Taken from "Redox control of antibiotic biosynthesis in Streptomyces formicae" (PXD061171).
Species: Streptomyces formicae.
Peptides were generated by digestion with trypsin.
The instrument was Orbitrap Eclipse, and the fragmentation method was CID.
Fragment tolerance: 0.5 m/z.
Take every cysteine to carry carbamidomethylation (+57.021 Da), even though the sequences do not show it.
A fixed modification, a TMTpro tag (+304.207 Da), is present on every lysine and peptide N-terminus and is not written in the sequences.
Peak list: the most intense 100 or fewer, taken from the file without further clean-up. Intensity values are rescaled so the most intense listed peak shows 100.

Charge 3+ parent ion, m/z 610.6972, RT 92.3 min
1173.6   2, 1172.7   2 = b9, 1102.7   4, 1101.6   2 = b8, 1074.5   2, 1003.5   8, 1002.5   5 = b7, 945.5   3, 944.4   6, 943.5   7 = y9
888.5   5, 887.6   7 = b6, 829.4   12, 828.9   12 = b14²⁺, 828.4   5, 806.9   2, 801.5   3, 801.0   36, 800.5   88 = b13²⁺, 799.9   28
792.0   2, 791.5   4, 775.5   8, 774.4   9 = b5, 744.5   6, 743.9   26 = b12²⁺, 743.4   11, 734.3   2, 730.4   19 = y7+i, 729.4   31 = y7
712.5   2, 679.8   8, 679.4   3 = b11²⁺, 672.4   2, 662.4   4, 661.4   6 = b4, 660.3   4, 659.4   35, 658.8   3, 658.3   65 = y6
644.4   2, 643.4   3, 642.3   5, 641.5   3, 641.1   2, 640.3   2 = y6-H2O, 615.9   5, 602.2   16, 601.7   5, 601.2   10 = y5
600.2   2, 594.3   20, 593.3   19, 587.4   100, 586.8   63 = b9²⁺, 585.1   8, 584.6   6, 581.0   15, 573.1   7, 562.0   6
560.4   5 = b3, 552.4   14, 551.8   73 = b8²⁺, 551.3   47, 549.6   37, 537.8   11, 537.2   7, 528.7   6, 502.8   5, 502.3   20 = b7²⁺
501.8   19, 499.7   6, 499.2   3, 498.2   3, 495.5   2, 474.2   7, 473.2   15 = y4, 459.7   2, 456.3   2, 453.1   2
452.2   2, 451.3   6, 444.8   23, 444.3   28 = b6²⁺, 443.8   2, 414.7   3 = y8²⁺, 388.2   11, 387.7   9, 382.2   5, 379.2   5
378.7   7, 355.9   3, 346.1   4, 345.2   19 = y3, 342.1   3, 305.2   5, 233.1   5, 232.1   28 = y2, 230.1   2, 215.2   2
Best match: AALTLIDVAGQQIGR [fairly high]
Mods: only the fixed ones | Molecular formula: C74[13C]7H141N21[15N]2O24 | Calculated mass: 1829.0695 Da | Backbone bonds with an ion: 12 of 14 | Order taken from the database: A1-L3